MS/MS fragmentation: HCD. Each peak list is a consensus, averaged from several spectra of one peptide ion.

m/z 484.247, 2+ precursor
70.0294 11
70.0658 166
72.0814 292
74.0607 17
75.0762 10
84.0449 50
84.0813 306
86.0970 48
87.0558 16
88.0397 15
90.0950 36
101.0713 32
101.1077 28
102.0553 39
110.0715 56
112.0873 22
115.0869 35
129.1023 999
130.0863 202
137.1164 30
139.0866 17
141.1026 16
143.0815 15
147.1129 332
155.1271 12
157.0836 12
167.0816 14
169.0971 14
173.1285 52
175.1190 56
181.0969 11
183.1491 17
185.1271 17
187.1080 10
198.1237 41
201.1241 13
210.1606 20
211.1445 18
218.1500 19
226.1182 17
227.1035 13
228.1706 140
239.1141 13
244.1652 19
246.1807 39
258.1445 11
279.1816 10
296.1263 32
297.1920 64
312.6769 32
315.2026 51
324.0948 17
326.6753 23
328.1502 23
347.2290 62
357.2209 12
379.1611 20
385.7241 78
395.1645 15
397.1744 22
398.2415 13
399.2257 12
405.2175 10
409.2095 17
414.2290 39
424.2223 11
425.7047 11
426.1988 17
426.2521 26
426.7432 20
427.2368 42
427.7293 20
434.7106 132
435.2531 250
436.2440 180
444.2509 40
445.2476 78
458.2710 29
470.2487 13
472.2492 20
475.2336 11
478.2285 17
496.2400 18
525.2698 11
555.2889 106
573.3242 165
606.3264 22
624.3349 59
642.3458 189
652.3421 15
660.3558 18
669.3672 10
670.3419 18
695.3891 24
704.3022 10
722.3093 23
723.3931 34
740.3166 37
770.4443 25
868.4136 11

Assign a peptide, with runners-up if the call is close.
VKS(+79.97)PETVK
Match confidence: 99%
Not ruled out: none close

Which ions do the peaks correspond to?
129.1023 → y1-H2O
147.1129 → y1
84.0813 → imm K-NH3
72.0814 → imm V
435.2531 → p-H3PO4++
130.0863 → y1-NH3
642.3458 → y6-H3PO4
70.0658 → imm P
573.3242 → y5
228.1706 → b2
434.7106 → y7++
385.7241 → y7-H3PO4++
297.1920 → b3-H3PO4
347.2290 → y3
624.3349 → b6-H3PO4
173.1285 → int(TV-CO)
84.0449 → imm E-H2O
102.0553 → imm E
246.1807 → y2
740.3166 → y6
723.3931 → b7-H3PO4
312.6769 → b6-H3PO4++
101.1077 → imm K
770.4443 → y7-H3PO4
722.3093 → b6
328.1502 → int(PET)
210.1606 → b2-H2O
211.1445 → b2-NH3
74.0607 → imm T
426.1988 → y7-NH3++
395.1645 → b3
201.1241 → int(TV)
227.1035 → int(PE)
475.2336 → p-H2O++
868.4136 → y7
425.7047 → y7-H2O++
704.3022 → b6-H2O